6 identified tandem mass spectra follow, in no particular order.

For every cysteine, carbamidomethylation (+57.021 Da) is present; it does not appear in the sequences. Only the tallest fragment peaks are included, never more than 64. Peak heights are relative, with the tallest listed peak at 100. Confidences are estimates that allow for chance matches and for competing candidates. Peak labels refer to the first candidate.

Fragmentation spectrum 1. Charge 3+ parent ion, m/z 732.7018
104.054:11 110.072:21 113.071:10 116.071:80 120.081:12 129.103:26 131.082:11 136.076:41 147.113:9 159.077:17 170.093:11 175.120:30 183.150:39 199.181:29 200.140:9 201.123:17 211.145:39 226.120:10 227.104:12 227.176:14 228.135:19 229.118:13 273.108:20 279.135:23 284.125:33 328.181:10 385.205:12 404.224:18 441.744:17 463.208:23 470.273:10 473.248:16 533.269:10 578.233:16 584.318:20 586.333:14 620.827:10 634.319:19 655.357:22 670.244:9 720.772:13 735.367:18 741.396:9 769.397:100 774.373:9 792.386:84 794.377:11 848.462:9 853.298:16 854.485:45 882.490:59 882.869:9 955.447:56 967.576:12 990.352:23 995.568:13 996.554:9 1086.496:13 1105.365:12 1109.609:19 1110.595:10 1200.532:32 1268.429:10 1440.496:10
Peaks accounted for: immonium M = 104.05 | int. GT-CO = 131.08 | immonium Y = 136.08 | int. GT = 159.08 | y1 = 175.12 | int. II-CO = 199.18 | int. NI-CO = 200.14 | int. II = 227.18 | int. NI = 228.14 | b6 2+ = 328.18 | b7 2+ = 385.21 | y3 = 404.22 | b8 2+ = 441.74 | b4 = 470.27 | y4 = 533.27 | b5 = 584.32 | b11 2+ = 620.83 | y5 = 634.32 | b6 = 655.36 | y6 = 735.37 | b7 = 769.40 | y7-H2O = 774.37 | y7 = 792.39 | a8 = 854.49 | b8 = 882.49 | y8 = 955.45 | a9 = 967.58 | b9 = 995.57 | y9 = 1086.50 | b10 = 1109.61 | y10 = 1200.53
ID: RLAENANIINMYGTTETQR isolated at M+1 (confidence 99%)
Mods: none; Calculated monoisotopic mass: 2194.0801 Da; Precursor neutral mass: 2195.084 Da (M+1 peak)

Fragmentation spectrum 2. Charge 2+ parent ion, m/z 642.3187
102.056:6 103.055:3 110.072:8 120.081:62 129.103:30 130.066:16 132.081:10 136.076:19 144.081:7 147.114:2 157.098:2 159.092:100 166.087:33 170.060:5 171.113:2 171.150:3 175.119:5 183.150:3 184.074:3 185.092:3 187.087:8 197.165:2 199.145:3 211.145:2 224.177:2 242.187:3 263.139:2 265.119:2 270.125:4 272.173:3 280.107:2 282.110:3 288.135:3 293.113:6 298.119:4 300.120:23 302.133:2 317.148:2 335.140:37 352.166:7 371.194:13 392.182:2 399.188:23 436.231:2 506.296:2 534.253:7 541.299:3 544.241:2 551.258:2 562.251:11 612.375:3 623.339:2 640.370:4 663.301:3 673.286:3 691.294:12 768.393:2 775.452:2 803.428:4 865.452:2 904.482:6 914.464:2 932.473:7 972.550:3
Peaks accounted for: immonium E = 102.06 | immonium F = 120.08 | immonium Y = 136.08 | int. PS-CO = 157.10 | immonium W = 159.09 | y1 = 166.09 | int. LP-CO = 183.15 | int. PS = 185.09 | int. LP = 211.15 | b2-H2O = 224.18 | b2 = 242.19 | int. VY = 263.14 | int. YE-CO = 265.12 | int. PSD-H2O = 282.11 | int. YE = 293.11 | int. PSD = 300.12 | int. SDV = 302.13 | y2 = 352.17 | int. VYE = 392.18 | int. PSDV = 399.19 | b5 = 541.30 | int. PSDVY = 562.25 | a6 = 612.38 | b6-NH3 = 623.34 | b6 = 640.37 | int. PSDVYE = 691.29 | b7 = 803.43 | a8 = 904.48 | b8-H2O = 914.46 | b8 = 932.47
ID: KLPSDVYEWF (confidence 85%)
Mods: none; Calculated monoisotopic mass: 1282.6234 Da; Precursor neutral mass: 1282.623 Da

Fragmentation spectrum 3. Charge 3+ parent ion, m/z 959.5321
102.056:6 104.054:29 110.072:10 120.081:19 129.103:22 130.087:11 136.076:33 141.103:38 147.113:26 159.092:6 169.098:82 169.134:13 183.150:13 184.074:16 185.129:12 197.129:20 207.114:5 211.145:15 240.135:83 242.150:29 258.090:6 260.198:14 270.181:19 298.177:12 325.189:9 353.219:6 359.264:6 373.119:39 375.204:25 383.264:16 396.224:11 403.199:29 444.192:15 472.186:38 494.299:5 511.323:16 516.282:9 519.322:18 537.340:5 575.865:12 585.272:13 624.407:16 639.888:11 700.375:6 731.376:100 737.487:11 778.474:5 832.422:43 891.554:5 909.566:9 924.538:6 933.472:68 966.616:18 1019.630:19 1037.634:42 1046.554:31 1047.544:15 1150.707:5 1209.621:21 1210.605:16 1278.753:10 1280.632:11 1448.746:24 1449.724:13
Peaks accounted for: immonium M = 104.05 | y1-H2O = 129.10 | y1-NH3 = 130.09 | immonium Y = 136.08 | int. PA-CO = 141.10 | y1 = 147.11 | int. PA = 169.10 | int. AI = 185.13 | int. PAA = 240.14 | int. LQ = 242.15 | int. PC = 258.09 | y2 = 260.20 | b3 = 270.18 | y3 = 359.26 | int. PCD = 373.12 | b4 = 383.26 | int. PAAY = 403.20 | int. PCDV = 472.19 | b5-NH3 = 494.30 | b5 = 511.32 | int. PAAYL = 516.28 | int. PCDVI = 585.27 | b6 = 624.41 | y6 = 731.38 | b7 = 737.49 | y7 = 832.42 | b9-H2O = 891.55 | b9 = 909.57 | y8 = 933.47 | b11-H2O = 1019.63 | b11 = 1037.63 | y9 = 1046.55 | b12 = 1150.71 | y10 = 1209.62 | y13 = 1448.75
ID: LGVLQLLTAGAIAGM(ox)PAAYLTTPCDVIK isolated at M+3 (confidence 99%)
Mods: oxidation on M15; Calculated monoisotopic mass: 2872.5442 Da; Precursor neutral mass: 2875.574 Da (M+3 peak)

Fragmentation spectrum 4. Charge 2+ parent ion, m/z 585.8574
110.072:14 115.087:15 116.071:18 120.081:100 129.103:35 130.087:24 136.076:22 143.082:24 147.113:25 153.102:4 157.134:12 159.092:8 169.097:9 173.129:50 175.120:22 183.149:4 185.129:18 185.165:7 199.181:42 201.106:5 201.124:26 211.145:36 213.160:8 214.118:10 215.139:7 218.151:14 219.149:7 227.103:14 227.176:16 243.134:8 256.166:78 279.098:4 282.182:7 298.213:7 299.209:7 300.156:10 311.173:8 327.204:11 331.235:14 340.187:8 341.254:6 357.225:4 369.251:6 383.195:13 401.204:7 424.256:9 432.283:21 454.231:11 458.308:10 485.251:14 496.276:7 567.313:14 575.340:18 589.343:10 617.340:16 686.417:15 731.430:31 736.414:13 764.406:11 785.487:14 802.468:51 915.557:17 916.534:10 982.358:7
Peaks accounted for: a2 = 115.09 | y1-H2O = 129.10 | y1-NH3 = 130.09 | b2 = 143.08 | y1 = 147.11 | y2-NH3 = 201.12 | y2 = 218.15 | b3 = 256.17 | int. ALL = 298.21 | int. GVE(me) = 300.16 | y3 = 331.24 | a4 = 341.25 | b4 = 369.25 | int. GVE(me)T = 401.20 | y4 = 432.28 | y5 = 575.34 | y7 = 731.43 | y8 = 802.47 | y9 = 915.56
ID: AALLAGVE(me)TLAK (confidence 90%)
Mods: methylation on E8; Calculated monoisotopic mass: 1169.7020 Da; Precursor neutral mass: 1169.700 Da

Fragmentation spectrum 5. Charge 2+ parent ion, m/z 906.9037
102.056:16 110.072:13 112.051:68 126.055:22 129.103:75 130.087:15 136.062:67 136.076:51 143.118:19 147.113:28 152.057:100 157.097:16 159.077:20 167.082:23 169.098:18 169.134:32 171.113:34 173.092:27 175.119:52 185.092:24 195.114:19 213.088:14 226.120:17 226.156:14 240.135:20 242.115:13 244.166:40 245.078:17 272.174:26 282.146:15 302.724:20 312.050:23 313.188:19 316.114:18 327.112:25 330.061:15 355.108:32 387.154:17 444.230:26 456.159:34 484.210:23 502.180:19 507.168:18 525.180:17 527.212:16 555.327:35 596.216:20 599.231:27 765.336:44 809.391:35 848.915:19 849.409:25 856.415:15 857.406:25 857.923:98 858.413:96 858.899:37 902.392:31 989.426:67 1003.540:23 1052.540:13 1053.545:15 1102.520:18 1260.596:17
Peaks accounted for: y1-H2O = 129.10 | y1-NH3 = 130.09 | y1 = 147.11 | b2 = 195.11 | y2-H2O = 226.16 | y2 = 244.17 | b3 = 282.15 | y3-H3PO4 = 313.19 | int. PSSD = 387.15 | y4-H3PO4 = 444.23 | b5 = 484.21 | int. PSSDD = 502.18 | y4-NH3 = 525.18 | b6 = 599.23 | y16-H3PO4 2+ = 809.39 | y7 = 856.42 | p-H3PO4 2+ = 857.92 | y10-H3PO4 = 1003.54
ID: PPSSDDITSGVSKMS(ph)PK (confidence 95%)
Mods: phosphorylation on S15; Calculated monoisotopic mass: 1811.8012 Da; Precursor neutral mass: 1811.793 Da

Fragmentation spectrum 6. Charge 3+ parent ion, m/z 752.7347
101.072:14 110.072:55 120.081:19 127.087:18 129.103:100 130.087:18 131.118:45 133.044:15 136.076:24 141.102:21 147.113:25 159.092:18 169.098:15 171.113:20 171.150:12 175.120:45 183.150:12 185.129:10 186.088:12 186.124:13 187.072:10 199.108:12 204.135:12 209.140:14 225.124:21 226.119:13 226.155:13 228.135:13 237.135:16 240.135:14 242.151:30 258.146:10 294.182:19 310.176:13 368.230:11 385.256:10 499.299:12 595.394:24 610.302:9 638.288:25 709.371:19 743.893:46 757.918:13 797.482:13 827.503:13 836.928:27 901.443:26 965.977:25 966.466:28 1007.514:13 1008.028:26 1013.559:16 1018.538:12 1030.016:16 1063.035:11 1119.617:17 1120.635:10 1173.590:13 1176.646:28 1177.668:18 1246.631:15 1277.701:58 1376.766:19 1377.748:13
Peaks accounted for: immonium Q = 101.07 | immonium H = 110.07 | immonium F = 120.08 | y1-H2O = 129.10 | y1-NH3 = 130.09 | immonium Y = 136.08 | y1 = 147.11 | b2-NH3 = 225.12 | int. GPA = 226.12 | int. VTG-H2O = 240.14 | b2 = 242.15 | int. VTG = 258.15 | y2 = 310.18 | y19 2+ = 1007.51 | y20-NH3 2+ = 1063.04 | y9 = 1119.62 | y10 = 1176.65 | y11 = 1277.70 | y12 = 1376.77
ID: IQGSGGEIHVTGPAFRPLQYK isolated at M+1 (confidence 90%)
Mods: none; Calculated monoisotopic mass: 2254.1859 Da; Precursor neutral mass: 2255.182 Da (M+1 peak)

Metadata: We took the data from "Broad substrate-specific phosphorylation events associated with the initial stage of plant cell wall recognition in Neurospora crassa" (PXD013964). The specimen is from Neurospora crassa. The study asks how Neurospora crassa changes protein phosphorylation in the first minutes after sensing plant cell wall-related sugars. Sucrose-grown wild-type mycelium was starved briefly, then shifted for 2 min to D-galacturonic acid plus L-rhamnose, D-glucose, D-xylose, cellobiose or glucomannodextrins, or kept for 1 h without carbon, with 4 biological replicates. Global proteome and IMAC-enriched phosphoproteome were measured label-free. Enzyme: trypsin. Acquisition was done on Q Exactive.